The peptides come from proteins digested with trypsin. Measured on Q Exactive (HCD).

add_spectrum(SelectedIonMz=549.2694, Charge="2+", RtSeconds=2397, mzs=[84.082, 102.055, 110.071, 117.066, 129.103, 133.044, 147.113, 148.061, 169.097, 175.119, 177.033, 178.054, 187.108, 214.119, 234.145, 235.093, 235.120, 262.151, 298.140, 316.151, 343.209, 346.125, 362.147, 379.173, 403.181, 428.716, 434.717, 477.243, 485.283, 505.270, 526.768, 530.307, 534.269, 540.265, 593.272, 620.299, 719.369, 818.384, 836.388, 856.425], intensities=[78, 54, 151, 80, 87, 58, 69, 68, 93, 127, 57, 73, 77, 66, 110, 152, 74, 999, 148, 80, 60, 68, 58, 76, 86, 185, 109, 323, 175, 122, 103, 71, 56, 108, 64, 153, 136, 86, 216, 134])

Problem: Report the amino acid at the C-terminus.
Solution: R (arginine).

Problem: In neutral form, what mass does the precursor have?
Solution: The calculation (m/z − 1.00728) × 2 returns 1096.524 Da.

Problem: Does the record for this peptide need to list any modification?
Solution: Yes. The peptide carries the following: carbamidomethylation on the N-terminus.

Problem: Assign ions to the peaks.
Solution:
- 175.119: y1 +R
- 262.151: y2 +S
- 505.270: y4 +KD
- 620.299: y5 +D
- 719.369: y6 +V
- 856.425: y7 +H
- 428.716: y7++
- 477.243: y8++ +P
- 379.173: b3 +[Carbamidomethyl]-SPH
- 593.272: b5 +VD
- 836.388: b7 +KD
- 818.384: b7-H2O
- 117.066: a1
- 214.119: a2
- 540.265: parent-H2O++
- 235.120: int(PH)
- 84.082: imm K-NH3
- 110.071: imm H

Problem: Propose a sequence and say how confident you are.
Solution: [Carbamidomethyl]-SPHVDKDSR
Certainty: fairly high, 85%

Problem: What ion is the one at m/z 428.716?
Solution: The peak at m/z 428.716 is assigned to y7++, which represents the last 7 residues (HVDKDSR), charge 2+.

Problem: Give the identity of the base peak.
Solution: What appears at m/z 262.151 is y2, namely the last 2 residues (SR), charge 1+.

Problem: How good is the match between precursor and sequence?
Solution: Compared with the calculated m/z (549.2703), the error amounts to -1.7 ppm.